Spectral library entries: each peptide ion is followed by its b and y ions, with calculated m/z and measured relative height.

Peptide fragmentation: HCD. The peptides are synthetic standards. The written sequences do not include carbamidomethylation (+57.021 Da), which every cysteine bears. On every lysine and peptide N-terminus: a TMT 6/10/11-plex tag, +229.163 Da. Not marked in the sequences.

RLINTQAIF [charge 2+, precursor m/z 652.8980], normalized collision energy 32
1139.710 <2> <b8+>
1026.626 <19> <b7+>
955.589 <6> <b6+>
612.439 <2> <b3+>
570.359 <54> <b8++>
513.817 <100> <b7++>
478.298 <48> <b6++>
414.269 <4> <b5++>
279.170 <7> <y2+>
166.086 <6> <y1+>

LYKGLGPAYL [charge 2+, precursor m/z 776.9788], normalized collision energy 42
1210.703 <3> <y9+>
1090.703 <8> <b6+>
1047.640 <3> <y8+>
1033.681 <6> <b5+>
920.597 <11> <b4+>
863.576 <7> <b3+>
711.431 <3> <b9++>
629.900 <28> <b8++>
594.381 <15> <b7++>
545.855 <100> <b6++>
520.277 <2> <y5+>
517.344 <44> <b5++>
506.318 <25> <b2+>
463.255 <5> <y4+>
343.254 <52> <b1+>
295.165 <17> <y2+>
132.102 <2> <y1+>

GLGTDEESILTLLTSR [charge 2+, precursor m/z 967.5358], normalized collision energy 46
1534.796 <2> <y14+>
1376.727 <2> <y12+>
1345.705 <1> <b11+>
1261.700 <12> <y11+>
1244.657 <7> <b10+>
1132.657 <7> <y10+>
1131.573 <14> <b9+>
1018.489 <59> <b8+>
1003.615 <11> <y9+>
931.457 <44> <b7+>
916.583 <5> <y8+>
803.499 <5> <y7+>
802.414 <49> <b6+>
690.414 <10> <y6+>
673.372 <96> <b5+>
589.367 <13> <y5+>
558.345 <24> <b4+>
476.283 <15> <y4+>
457.297 <25> <b3+>
400.276 <38> <b2+>
363.199 <14> <y3+>
287.192 <100> <b1+>
262.151 <21> <y2+>
175.119 <64> <y1+>

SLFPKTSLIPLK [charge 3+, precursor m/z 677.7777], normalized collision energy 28
1000.660 <2> <y7+>
899.613 <2> <y6+>
858.065 <4> <y11++>
828.529 <3> <b11++>
812.581 <2> <y5+>
801.523 <6> <y10++>
727.989 <17> <y9++>
723.460 <100> <b9++>
699.497 <10> <y4+>
666.918 <38> <b8++>
610.376 <11> <b7++>
586.413 <61> <y3+>
577.355 <9> <b3+>
566.860 <10> <b6++>
516.336 <6> <b5++>
489.360 <2> <y2+>
430.286 <5> <b2+>
376.276 <7> <y1+>
350.252 <1> <y4++>
317.202 <4> <b1+>
293.710 <4> <y3++>

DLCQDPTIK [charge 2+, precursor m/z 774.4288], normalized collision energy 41
1059.498 <3> <b7+>
861.397 <45> <b5+>
746.370 <11> <b4+>
687.460 <63> <y4+>
618.312 <18> <b3+>
590.407 <9> <y3+>
489.360 <17> <y2+>
458.281 <27> <b2+>
376.276 <56> <y1+>
345.197 <100> <b1+>

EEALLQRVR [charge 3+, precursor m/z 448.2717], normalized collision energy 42
984.595 <1> <y8+>
913.519 <2> <b6+>
785.461 <4> <b5+>
784.515 <1> <y6+>
672.377 <30> <b4+>
671.431 <5> <y5+>
559.292 <98> <b3+>
558.347 <4> <y4+>
535.314 <5> <b7++>
492.801 <12> <y8++>
488.255 <100> <b2+>
430.288 <3> <y3+>
428.280 <18> <y7++>
392.761 <4> <y6++>
359.213 <33> <b1+>
336.219 <5> <y5++>
279.677 <3> <y4++>
274.187 <17> <y2+>
215.648 <2> <y3++>
175.119 <55> <y1+>

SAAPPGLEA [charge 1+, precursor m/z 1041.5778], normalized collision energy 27
952.530 <11> <b8+>
823.488 <11> <b7+>
710.403 <4> <b6+>
654.346 <6> <y7+>
583.309 <100> <y6+>
556.329 <12> <b4+>
486.256 <3> <y5+>
459.276 <55> <b3+>
388.239 <10> <b2+>
317.202 <3> <b1+>

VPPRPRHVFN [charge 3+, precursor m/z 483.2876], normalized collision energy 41
769.410 <16> <y6+>
584.867 <3> <b8++>
560.312 <24> <y9++>
535.333 <9> <b7++>
516.257 <3> <y4+>
511.786 <3> <y8++>
466.803 <21> <b6++>
426.291 <4> <b2+>
340.226 <19> <b4++>
329.239 <100> <b1+>
280.129 <12> <y2+>
133.061 <22> <y1+>

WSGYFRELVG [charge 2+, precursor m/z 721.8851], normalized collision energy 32
1027.521 <100> <y9+>
940.489 <32> <y8+>
883.467 <8> <y7+>
870.435 <29> <b5+>
723.366 <70> <b4+>
720.404 <12> <y6+>
634.835 <67> <b8++>
578.293 <38> <b7++>
573.336 <4> <y5+>
560.303 <11> <b3+>
514.264 <10> <y9++>
513.772 <32> <b6++>
503.282 <18> <b2+>
416.250 <42> <b1+>
175.108 <9> <y2+>

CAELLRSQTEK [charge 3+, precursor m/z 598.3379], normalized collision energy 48
821.457 <9> <y5+>
816.449 <11> <b5+>
734.425 <4> <y4+>
703.365 <41> <b4+>
702.406 <3> <y10++>
606.366 <19> <y3+>
602.367 <3> <y8++>
590.281 <100> <b3+>
545.825 <2> <y7++>
505.318 <16> <y2+>
489.283 <2> <y6++>
486.779 <3> <b6++>
461.238 <33> <b2+>
390.201 <44> <b1+>
376.276 <51> <y1+>
253.163 <14> <y2++>